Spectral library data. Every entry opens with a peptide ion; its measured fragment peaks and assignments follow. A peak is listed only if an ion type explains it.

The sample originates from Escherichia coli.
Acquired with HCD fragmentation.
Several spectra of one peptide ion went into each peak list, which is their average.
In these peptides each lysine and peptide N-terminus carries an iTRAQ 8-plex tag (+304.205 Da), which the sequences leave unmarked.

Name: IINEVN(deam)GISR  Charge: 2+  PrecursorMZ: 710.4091
* 432.2576;1.00 y4
* 418.2947;0.57 b1
* 1002.5247;0.37 y9
* 175.1195;0.30 y1
* 305.2103;0.27 intact tag
* 547.2851;0.20 y5
* 889.4383;0.19 y8
* 245.1251;0.13 y2-NH3
* 531.3801;0.11 b2
* 390.2996;0.11 a1
* 646.3498;0.10 y6
* 774.4637;0.10 b4
* 988.5588;0.09 b6
* 158.0928;0.08 y1-NH3
Assignment confidence: very high

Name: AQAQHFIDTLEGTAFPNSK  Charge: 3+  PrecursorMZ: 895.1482
* 110.0722;1.00 imm H
* 749.4488;0.92 y4
* 420.7361;0.89 b5(2+)
* 608.3279;0.68 b8(2+)
* 649.8466;0.66 b9-H2O(2+)
* 703.4060;0.64 b4
* 494.2720;0.64 b6(2+)
* 451.3185;0.56 y1
* 305.2114;0.39 intact tag
* 658.8514;0.35 b9(2+)
* 550.8132;0.31 b7(2+)
* 840.4675;0.29 b5
* 538.3500;0.26 y2
* 376.2486;0.26 b1
* 212.1039;0.26 internal-PN
* 1197.6335;0.23 b8-H2O
* 849.9471;0.21 b13-H2O(2+)
* 779.9141;0.21 b11(2+)
* 504.3080;0.20 b2
Assignment confidence: very high

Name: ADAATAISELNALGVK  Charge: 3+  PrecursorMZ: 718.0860
* 451.3179;1.00 y1
* 607.4092;0.81 y3
* 805.4382;0.68 b6
* 918.5219;0.34 b7
* 305.2111;0.30 intact tag
* 491.2747;0.29 b2
* 720.4947;0.29 y4
* 734.3999;0.25 b5
* 102.0558;0.25 imm E
* 633.3509;0.25 b4
* 716.3894;0.25 b5-H2O
* 550.3886;0.21 y2
* 1134.5992;0.20 b9
* 217.0832;0.20 internal-SE
* 376.2478;0.17 b1
* 787.4273;0.17 b6-H2O
* 562.3181;0.16 b3
* 987.5398;0.15 b8-H2O
Assignment confidence: very high